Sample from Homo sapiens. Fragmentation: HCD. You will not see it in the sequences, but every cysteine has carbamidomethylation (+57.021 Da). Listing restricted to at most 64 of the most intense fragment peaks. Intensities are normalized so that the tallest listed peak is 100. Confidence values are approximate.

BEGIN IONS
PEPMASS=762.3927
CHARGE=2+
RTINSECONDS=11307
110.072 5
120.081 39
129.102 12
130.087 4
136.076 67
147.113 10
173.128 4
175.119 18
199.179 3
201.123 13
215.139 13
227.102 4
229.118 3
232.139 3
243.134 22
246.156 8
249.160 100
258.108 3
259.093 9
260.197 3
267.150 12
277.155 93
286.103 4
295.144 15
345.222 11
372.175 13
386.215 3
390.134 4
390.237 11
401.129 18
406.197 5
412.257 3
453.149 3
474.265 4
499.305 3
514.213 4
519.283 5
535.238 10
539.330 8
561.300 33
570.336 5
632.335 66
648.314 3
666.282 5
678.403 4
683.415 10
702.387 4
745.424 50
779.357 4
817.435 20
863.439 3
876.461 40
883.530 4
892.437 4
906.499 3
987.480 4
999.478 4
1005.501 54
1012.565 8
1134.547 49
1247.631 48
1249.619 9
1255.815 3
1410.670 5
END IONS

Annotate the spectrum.
175.12 -> y1 +R | 246.16 -> y2 +A | 345.22 -> y3 +V | 474.27 -> y4 +E | 561.30 -> y5 +S | 632.34 -> y6 +A | 745.42 -> y7 +I | 876.46 -> y8 +M | 1005.50 -> y9 +E | 1134.55 -> y10 +E | 1247.63 -> y11 +L | 1410.67 -> y12 +Y | 277.16 -> b2 +IY | 390.24 -> b3 +L | 519.28 -> b4 +E | 648.31 -> b5 +E | 779.36 -> b6 +M | 892.44 -> b7 +I | 987.48 -> y9-H2O | 249.16 -> a2 | 201.12 -> int(EV-CO) | 215.14 -> int(LE-CO) | 229.12 -> int(EV) | 243.13 -> int(LE) | 259.09 -> int(EE) | 372.18 -> int(LEE) | 390.13 -> int(EEM) | 406.20 -> int(YLE) | 535.24 -> int(YLEE) | 136.08 -> immonium Y

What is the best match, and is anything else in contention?
IYLEEMIASEVAR (99%)

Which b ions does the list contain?
b2, b3, b4, b5, b6 and b7.

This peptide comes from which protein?
Upstream-binding protein 1 (UBP1, Q9NZI7), residues 468 to 480.

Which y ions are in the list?
y1, y2, y3, y4, y5, y6, y7, y8, y9, y10, y11 and y12.

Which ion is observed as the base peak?
What appears at m/z 249.160 is a2, namely the first 2 residues (IY), charge 1+, minus CO.